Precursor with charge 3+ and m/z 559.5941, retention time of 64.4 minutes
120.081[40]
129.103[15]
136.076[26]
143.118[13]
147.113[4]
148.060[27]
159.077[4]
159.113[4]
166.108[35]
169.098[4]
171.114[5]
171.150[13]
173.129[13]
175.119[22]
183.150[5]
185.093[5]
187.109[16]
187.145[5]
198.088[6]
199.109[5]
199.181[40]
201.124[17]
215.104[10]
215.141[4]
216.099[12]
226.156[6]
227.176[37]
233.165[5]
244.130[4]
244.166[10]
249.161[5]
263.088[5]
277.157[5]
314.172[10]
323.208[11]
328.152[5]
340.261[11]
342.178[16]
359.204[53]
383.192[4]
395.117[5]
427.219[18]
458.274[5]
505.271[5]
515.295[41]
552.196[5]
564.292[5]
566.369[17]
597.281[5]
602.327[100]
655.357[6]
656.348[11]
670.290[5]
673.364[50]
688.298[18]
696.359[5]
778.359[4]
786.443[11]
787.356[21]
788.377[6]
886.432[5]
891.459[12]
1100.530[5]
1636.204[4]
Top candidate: TPEVTC[+57.0215]VVVDVSQED (confidence 90%)
Mods: carbamidomethylation on C6
Explained intensity: 10%
Bonds covered: 8 of 14
From protein: Immunoglobulin heavy constant gamma 4 (IGHG4, P01861)
Neutral mass: 1675.760 Da
Termini: one end was not made by the enzyme
Marked peaks: 171.114 a2, 199.109 b2, 263.088 y2, 328.152 b3, 427.219 b4, 670.290 b6-H2O, 688.298 b6, 787.356 b7, 886.432 b8, 1100.530 b10

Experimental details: Sample source (organism): Homo sapiens. Experimental condition: strain: THP-1; material: nuclear lysate; treatment: anti-QKI5 immunoprecipitation. For digestion, trypsin was used. Which instrument and fragmentation? Q Exactive and HCD.